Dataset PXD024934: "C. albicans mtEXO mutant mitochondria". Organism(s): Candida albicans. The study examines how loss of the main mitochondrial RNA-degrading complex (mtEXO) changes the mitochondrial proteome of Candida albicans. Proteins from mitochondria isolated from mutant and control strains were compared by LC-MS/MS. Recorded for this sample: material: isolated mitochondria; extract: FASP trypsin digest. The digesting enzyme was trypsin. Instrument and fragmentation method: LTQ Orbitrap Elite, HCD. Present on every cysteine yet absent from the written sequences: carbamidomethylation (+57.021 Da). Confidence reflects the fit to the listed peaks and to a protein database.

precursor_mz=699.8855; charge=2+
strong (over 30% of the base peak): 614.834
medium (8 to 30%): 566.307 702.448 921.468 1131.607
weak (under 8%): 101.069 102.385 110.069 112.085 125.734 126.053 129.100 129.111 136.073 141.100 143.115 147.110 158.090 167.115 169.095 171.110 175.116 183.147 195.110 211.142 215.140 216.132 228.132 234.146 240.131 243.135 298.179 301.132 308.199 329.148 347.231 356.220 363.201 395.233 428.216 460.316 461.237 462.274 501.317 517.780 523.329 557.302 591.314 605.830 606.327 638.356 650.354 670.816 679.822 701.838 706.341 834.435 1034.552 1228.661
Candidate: VAPPISKDEVTSR [very strong]
Mods: none; Elemental formula: C60H103N17O21; Mass error: +3.6 ppm; Share of listed intensity explained: 70%; Neutral mass: 1397.756 Da; Order not fixed by the main ion series: T11-R13
Matched peaks:
- 363.20: y3
- 462.27: y4
- 591.31: y5
- 706.34: y6
- 834.44: y7
- 921.47: y8
- 461.24: y8²⁺
- 1034.55: y9
- 517.78: y9²⁺
- 1131.61: y10
- 566.31: y10²⁺
- 1228.66: y11
- 614.83: y11²⁺
- 650.35: y12²⁺
- 557.30: y10-H2O²⁺
- 605.83: y11-H2O²⁺
- 606.33: y11-NH3²⁺
- 298.18: internal PIS
- 308.20: internal PPI
- 395.23: internal PPIS
- 523.33: internal PPISK
- 638.36: internal PPISKD